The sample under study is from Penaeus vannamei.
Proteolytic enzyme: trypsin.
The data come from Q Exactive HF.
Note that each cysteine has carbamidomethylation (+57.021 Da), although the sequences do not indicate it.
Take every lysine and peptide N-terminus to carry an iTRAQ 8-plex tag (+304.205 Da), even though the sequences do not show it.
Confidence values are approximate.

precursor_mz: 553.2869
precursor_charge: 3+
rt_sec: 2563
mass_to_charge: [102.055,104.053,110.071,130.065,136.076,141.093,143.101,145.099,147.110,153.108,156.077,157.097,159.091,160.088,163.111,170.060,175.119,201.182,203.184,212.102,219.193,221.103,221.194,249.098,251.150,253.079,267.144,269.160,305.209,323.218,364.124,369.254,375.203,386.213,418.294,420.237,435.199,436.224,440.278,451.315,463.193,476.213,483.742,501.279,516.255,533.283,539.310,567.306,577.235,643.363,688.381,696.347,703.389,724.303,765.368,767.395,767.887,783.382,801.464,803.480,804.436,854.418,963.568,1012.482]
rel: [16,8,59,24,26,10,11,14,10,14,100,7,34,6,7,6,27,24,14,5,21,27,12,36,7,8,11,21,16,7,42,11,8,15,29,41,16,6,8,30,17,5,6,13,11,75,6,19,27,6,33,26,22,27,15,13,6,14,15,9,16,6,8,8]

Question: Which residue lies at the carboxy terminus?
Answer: It is phenylalanine (F).

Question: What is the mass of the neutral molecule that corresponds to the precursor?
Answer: 1656.839 Da; that is (m/z − 1.00728) times 3.

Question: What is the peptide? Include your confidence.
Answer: DFESATGIPNRF (0.99)

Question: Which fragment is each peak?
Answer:
immonium E 102.06
y4^2 267.14
whole tag 305.21
b1 420.24
y3 436.22
y4-17 516.26
y4 533.28
a2 539.31
b2 567.31
b3 696.35
y6 703.39
b4-18 765.37
b4 783.38
y7 804.44
b5 854.42
b7 1012.48

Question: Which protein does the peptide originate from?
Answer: Hemocyanin subunit L1 (A0A059TGC6), residues 579 to 590; the same sequence is also encoded elsewhere (other genes: 6).

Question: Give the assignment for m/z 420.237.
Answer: Peak at m/z 420.237, assigned b1: the first residue (D), charge 1+.

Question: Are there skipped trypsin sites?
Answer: 1, namely after R11.